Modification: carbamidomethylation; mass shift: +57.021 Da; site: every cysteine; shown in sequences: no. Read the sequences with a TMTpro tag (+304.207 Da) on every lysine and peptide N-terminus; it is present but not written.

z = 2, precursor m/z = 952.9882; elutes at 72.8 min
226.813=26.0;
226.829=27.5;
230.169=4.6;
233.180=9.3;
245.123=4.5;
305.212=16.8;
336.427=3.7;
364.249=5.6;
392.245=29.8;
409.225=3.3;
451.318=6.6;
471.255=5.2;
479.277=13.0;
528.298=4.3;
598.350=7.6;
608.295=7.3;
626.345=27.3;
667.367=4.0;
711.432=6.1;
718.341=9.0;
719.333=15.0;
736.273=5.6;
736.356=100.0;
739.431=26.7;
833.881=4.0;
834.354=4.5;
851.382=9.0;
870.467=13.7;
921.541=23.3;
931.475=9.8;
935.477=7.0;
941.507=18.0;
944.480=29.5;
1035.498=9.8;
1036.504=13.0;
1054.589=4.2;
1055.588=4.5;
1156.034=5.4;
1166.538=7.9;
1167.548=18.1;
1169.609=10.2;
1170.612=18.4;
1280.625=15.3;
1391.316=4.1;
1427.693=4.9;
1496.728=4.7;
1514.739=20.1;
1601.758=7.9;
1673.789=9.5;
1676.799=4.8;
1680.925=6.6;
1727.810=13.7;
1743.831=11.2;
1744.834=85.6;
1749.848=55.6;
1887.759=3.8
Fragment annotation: 608.30 -> y6, 736.36 -> y7, 851.38 -> y8, 1035.50 -> y10, 1166.54 -> y11, 392.25 -> b1, 479.28 -> b2, 626.35 -> b3, 739.43 -> b4, 870.47 -> b5, 941.51 -> b6, 1054.59 -> b7, 1169.61 -> b8, 245.12 -> y2-NH3, 718.34 -> y7-H2O, 719.33 -> y7-NH3, 834.35 -> y8-NH3, 364.25 -> a1, 598.35 -> a3, 711.43 -> a4, 944.48 -> p-NH3²⁺, 305.21 -> tag ion, 1055.59 -> b7 M+1
Possible identities:
1) SSFIMAIDQGTTSSR, near certain
PTMs: only the fixed ones; Theoretical neutral mass: 1903.9634 Da; Intensity explained: 46%; Bond coverage: 9 of 14; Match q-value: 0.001; From protein: Glycerol kinase (glpK, Q6MJQ2); Species: Bdellovibrio bacteriovorus; Precursor neutral mass: 1903.962 Da

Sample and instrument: The protein sample was treated with trypsin for digestion. What were the spectra measured on? Orbitrap Fusion Lumos.